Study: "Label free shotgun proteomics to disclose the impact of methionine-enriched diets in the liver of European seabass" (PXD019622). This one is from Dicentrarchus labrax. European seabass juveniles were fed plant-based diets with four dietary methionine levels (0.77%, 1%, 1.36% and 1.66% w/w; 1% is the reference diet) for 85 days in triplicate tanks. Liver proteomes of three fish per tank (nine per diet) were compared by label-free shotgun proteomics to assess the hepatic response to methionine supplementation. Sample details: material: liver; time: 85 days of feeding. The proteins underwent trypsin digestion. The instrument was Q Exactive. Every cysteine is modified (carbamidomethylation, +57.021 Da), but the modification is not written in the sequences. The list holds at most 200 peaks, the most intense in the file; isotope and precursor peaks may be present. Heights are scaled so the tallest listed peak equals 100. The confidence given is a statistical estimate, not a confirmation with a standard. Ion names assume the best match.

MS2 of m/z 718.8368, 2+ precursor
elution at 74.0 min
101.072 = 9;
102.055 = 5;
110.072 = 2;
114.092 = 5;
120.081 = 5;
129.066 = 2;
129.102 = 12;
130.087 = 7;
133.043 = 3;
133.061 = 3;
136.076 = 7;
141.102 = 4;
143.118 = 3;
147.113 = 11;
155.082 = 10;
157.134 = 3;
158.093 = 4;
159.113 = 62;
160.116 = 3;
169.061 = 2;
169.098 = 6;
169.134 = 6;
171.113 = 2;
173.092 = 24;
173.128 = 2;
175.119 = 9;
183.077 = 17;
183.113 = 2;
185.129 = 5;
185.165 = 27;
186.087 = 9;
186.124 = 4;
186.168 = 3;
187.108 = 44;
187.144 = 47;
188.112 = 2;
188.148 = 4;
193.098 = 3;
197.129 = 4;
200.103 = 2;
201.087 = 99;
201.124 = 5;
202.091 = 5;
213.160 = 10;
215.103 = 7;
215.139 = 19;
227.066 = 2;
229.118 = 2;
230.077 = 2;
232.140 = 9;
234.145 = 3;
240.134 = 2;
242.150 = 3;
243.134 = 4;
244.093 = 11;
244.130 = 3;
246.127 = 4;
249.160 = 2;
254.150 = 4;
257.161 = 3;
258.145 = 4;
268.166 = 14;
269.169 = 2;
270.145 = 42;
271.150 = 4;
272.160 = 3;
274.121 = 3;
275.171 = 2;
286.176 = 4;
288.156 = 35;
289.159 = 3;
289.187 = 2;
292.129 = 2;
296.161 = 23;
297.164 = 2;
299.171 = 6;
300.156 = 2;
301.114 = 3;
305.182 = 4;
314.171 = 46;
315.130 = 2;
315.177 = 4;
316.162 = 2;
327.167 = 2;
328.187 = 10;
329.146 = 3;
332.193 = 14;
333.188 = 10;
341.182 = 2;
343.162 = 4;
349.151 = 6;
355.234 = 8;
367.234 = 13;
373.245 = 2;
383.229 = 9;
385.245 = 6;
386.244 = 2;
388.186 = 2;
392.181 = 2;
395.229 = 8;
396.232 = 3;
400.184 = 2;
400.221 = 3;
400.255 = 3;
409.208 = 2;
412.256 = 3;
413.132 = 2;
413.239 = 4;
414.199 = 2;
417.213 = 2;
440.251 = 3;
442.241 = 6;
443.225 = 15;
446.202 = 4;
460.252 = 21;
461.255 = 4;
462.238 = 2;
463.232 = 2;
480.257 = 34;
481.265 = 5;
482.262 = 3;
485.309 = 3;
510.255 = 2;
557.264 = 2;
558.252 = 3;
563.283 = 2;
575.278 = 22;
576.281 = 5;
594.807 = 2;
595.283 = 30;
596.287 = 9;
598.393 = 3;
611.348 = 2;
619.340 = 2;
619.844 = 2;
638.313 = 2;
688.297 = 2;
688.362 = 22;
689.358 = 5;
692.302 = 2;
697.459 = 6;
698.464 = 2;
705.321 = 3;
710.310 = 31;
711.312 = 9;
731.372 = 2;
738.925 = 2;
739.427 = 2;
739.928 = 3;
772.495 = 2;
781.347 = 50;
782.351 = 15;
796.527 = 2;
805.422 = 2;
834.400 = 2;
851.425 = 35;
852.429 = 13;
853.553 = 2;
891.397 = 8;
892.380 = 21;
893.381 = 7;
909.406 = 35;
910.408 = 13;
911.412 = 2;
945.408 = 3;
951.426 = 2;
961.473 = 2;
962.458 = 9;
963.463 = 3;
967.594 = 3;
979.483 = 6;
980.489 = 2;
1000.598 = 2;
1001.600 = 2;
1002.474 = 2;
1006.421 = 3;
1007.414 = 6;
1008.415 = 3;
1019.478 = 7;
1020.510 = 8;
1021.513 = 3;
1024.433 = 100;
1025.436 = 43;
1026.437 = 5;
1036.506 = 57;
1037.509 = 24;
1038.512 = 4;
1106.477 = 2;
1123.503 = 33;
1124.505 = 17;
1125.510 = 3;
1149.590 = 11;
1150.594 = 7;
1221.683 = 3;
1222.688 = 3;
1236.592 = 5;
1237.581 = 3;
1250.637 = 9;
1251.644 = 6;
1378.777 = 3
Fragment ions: [(1024.433, "y9"), (201.087, "b2"), (781.347, "y7"), (314.171, "b3"), (187.108, "internal VD-CO"), (1025.436, "y9 isotope"), (909.406, "y8"), (480.257, "y4"), (1123.503, "y10"), (710.310, "y6"), (595.283, "y5"), (185.165, "internal LV-CO"), (173.092, "a2"), (296.161, "b3-H2O"), (892.380, "y8-NH3"), (1124.505, "y10 isotope"), (183.077, "b2-H2O"), (782.351, "y7 isotope"), (910.408, "y8 isotope"), (244.093, "internal DQ"), (333.188, "y3"), (213.160, "internal LV"), (328.187, "internal LVD"), (101.072, "imm. Q"), (175.119, "y1"), (232.140, "y2"), (711.312, "y6 isotope"), (596.287, "y5 isotope"), (891.397, "y8-H2O"), (395.229, "b4-H2O"), (893.381, "y8-NH3 isotope"), (215.103, "internal VD"), (385.245, "a4"), (1007.414, "y9-NH3"), (185.129, "internal AL"), (202.091, "b2 isotope"), (1026.437, "y9 2nd isotope"), (481.265, "y4 isotope"), (1236.592, "y11"), (102.055, "a1"), (120.081, "imm. F"), (446.202, "y8-H2O++"), (343.162, "internal VDQ"), (413.239, "b4"), (315.177, "y3-H2O"), (158.093, "y1-NH3"), (286.176, "a3"), (1006.421, "y9-H2O"), (186.168, "internal LV-CO isotope"), (157.134, "internal AL-CO"), (1125.510, "y10 2nd isotope"), (1008.415, "y9-NH3 isotope"), (396.232, "b4-H2O isotope"), (316.162, "y3-NH3"), (188.112, "internal VD-CO isotope"), (297.164, "b3-H2O isotope"), (463.232, "y4-NH3"), (200.103, "internal QA"), (510.255, "b5-H2O"), (414.199, "internal VDQA"), (911.412, "y8 2nd isotope"), (315.130, "internal DQA"), (1106.477, "y10-NH3"), (692.302, "y6-H2O"), (638.313, "b6-H2O")]
Interpretation: EALVDQADDFTGR (confidence 99%)
Mods: none
Chemical formula: C60H93N17O24
Bond coverage: 11 of 12
Taxon: Dicentrarchus labrax
Stretches of unproven order: E1-A2